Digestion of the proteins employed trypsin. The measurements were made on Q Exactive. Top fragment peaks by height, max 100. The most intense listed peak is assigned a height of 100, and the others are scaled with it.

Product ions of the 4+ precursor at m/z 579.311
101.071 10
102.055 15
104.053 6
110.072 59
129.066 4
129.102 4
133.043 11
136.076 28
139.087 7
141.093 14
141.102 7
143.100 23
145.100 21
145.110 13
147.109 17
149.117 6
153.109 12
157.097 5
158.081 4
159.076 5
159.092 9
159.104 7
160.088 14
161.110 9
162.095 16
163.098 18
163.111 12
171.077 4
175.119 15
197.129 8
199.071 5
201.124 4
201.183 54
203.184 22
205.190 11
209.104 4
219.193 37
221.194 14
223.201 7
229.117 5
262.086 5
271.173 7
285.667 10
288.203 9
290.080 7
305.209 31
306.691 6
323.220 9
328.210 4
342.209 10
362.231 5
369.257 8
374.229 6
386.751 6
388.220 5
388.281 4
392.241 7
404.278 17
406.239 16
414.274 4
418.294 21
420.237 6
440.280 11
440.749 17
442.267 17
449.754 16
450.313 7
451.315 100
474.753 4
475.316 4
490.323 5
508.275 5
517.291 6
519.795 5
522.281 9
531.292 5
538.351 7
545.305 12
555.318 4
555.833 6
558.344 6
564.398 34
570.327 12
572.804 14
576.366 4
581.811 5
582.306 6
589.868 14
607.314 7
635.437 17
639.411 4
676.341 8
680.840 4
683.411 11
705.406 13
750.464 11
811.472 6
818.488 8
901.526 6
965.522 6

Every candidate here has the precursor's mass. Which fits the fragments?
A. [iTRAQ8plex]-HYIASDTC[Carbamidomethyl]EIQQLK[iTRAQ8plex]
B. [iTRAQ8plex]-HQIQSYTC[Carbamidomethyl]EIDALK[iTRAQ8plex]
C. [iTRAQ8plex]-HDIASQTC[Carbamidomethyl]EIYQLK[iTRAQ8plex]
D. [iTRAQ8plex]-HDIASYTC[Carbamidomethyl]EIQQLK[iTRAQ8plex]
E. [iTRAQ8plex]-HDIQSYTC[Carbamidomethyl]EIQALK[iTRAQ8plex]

B, sequence [iTRAQ8plex]-HQIQSYTC[Carbamidomethyl]EIDALK[iTRAQ8plex]. The matched b and y ions number 3 for A, 14 for B, 3 for C, 3 for D and 4 for E.

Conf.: 0.99
Explained peaks: imm Q = 101.071 | imm E = 102.055 | imm H = 110.072 | imm C(cam) = 133.043 | imm Y = 136.076 | b2^2 = 285.667 | whole tag = 305.209 | b3^2 = 342.209 | b4^2 = 406.239 | a1 = 414.274 | b5-H2O^2 = 440.749 | b1 = 442.267 | b5^2 = 449.754 | y1 = 451.315 | b6-H2O^2 = 522.281 | b6^2 = 531.292 | y2 = 564.398 | b2 = 570.327 | b7-H2O^2 = 572.804 | b7^2 = 581.811 | y3 = 635.437 | b3 = 683.411 | y4 = 750.464 | b4 = 811.472